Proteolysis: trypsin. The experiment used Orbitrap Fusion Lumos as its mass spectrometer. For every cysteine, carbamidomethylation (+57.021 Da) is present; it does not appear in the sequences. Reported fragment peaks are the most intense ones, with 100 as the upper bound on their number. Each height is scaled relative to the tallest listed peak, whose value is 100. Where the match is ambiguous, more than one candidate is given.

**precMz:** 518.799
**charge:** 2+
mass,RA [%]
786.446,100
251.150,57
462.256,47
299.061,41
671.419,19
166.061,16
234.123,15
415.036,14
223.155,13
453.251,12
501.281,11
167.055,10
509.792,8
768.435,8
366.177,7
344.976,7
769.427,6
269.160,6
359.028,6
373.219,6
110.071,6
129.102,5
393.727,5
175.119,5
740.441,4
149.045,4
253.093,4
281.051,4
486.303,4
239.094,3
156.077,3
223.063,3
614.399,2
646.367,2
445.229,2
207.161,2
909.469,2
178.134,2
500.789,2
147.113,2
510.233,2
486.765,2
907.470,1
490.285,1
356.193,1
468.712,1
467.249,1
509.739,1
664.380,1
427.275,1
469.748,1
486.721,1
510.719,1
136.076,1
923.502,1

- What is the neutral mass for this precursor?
  1035.583 Da [(m/z − 1.00728) × 2].

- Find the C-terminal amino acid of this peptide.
  Arginine, written R.

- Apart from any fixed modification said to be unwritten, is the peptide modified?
  Yes: deamidation on N3.

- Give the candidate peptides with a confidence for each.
  LHN(deam)GKLPTR
How sure: 0.99
Could also be: nothing close

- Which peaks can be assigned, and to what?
  110.071 [imm. H], 175.119 [y1], 223.155 [a2], 251.150 [b2], 253.093 [HN(deam) internal], 356.193 [y3-NH3], 366.177 [b3], 373.219 [y3], 393.727 [y7 2+], 453.251 [y8-H2O 2+], 462.256 [y8 2+], 486.303 [y4], 509.792 [parent-H2O 2+], 614.399 [y5], 646.367 [b6-H2O], 664.380 [b6], 671.419 [y6], 768.435 [y7-H2O], 769.427 [y7-NH3], 786.446 [y7], 923.502 [y8]

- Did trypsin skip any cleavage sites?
  Yes; the enzyme missed 1, after K5.

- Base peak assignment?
  The peak at m/z 786.446 comes from y7, that is, the last 7 residues (NGKLPTR), charge 1+.

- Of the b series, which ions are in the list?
  b2, b3 and b6.

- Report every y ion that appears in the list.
  y1, y3, y4, y5, y6, y7 and y8.